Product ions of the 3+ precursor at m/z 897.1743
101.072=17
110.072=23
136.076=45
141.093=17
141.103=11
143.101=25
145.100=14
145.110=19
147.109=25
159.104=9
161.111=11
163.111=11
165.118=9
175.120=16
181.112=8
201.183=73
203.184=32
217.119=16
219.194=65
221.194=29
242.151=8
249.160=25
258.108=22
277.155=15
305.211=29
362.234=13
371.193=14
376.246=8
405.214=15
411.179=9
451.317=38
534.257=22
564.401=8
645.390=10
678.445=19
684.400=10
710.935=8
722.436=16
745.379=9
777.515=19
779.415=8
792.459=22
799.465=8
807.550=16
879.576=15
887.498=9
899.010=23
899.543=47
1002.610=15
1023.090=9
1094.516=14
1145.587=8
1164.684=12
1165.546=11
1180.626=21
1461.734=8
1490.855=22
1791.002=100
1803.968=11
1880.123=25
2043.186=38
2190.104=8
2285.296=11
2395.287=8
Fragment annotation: y1 +K(+304.21) = 451.317, y2 +L = 564.401, y3 +N = 678.445, y4 +V = 777.515, y11 = 1880.123, y12 +Y = 2043.186, y14 +EI = 2285.296, b2 +YL = 277.155, b3 +Q = 405.214, b4 +E = 534.257, a2 = 249.160, int(LQE) = 371.193, immonium Q = 101.072, immonium Y = 136.076, tag ion = 305.211
Match: YLQEIYNSNNQK(+304.21)IVNLK(+304.21), near certain
PTMs: an iTRAQ 8-plex tag on K12 and an iTRAQ 8-plex tag on K17
Theoretical neutral mass: 2688.5060 Da
Error: -1.8 ppm
Explained intensity: 27%
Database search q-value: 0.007
Source protein: Fibrinogen gamma chain (FGG, P02679)

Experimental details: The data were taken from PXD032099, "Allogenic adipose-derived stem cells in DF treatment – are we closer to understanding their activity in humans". The sample comes from Homo sapiens. The sample: material: wound scraping; clinical group: neuropathic diabetic foot ulcer. Proteolytic enzyme: trypsin. Run on Q Exactive. Processing: isotope clusters collapsed and converted to charge 1; other peaks left as measured.